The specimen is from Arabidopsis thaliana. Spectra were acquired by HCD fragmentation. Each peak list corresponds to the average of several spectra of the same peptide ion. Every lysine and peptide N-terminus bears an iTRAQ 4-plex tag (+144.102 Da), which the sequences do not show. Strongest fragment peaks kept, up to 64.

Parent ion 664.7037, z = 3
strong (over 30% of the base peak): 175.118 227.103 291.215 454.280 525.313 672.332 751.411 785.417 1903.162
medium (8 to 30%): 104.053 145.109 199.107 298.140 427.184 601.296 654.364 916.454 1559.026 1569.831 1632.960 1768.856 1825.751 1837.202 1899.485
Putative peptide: TPEEALMILVPEAYK (near certain, 99%)
Modified residues: only the fixed ones | Intensity explained: 69% | Protein: Ferredoxin-dependent glutamate synthase 1, chloroplastic/mitochondrial (GLU1, Q9ZNZ7) | Organism: Arabidopsis thaliana
Identified fragments: immonium M = 104.05, intact tag = 145.11, int(PE-CO) = 199.11, int(PE) = 227.10, y1 = 291.22, int(PEA) = 298.14, int(PEEA) = 427.18, y2 = 454.28, y3 = 525.31, b4 = 601.30, y4 = 654.36, b5 = 672.33, y5 = 751.41, b6 = 785.42, b7 = 916.45